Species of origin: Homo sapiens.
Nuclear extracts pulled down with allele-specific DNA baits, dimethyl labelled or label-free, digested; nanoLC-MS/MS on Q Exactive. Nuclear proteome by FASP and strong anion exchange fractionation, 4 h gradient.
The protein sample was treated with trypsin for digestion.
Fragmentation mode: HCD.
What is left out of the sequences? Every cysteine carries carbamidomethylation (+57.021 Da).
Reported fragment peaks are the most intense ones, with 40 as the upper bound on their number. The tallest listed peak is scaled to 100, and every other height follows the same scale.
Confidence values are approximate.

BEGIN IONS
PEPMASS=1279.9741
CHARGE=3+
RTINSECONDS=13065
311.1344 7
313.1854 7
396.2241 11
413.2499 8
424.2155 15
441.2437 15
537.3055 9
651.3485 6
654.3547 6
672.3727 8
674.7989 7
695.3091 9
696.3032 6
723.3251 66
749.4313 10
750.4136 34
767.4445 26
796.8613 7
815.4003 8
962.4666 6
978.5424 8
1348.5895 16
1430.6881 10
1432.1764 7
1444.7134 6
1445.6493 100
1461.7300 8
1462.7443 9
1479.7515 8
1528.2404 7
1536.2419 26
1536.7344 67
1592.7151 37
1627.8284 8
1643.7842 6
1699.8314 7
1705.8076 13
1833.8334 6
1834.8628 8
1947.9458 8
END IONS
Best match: QAAGIINVPNPGSNQPAYVLQIFPPCEFSESHLSR
Posterior probability: 0.90
Elemental formula: C171H261N47O52S | Intensity explained: 86% | Backbone bonds with an ion: 11 of 34 | From protein: Msx2-interacting protein (SPEN, Q96T58) | Residues: 3607-3641 | Order not fixed by the main ion series: Q1-I5, I6-V8, P9-N10, P11-Q15, P16-L20, P25-E27, S29-R35
Marked peaks: 311.1344: b4-NH3 | 313.1854: int(AAGI) | 413.2499: a5 | 424.2155: b5-NH3 | 441.2437: b5 | 537.3055: b6-NH3 | 651.3485: b7-NH3 | 672.3727: int(PAYVLQ) | 674.7989: y11^2 | 723.3251: y12^2 | 749.4313: b8-H2O | 750.4136: b8-NH3 | 767.4445: b8 | 796.8613: y13^2 | 815.4003: y7 | 962.4666: y8 | 978.5424: b10 | 1348.5895: y11 | 1430.6881: y25^2 | 1444.7134: b15-NH3 | 1445.6493: y12 | 1461.7300: b15 | 1462.7443: b15 iso1 | 1536.2419: y27^2 | 1536.7344: y27^2 iso1 | 1592.7151: y13 | 1705.8076: y14 | 1833.8334: y15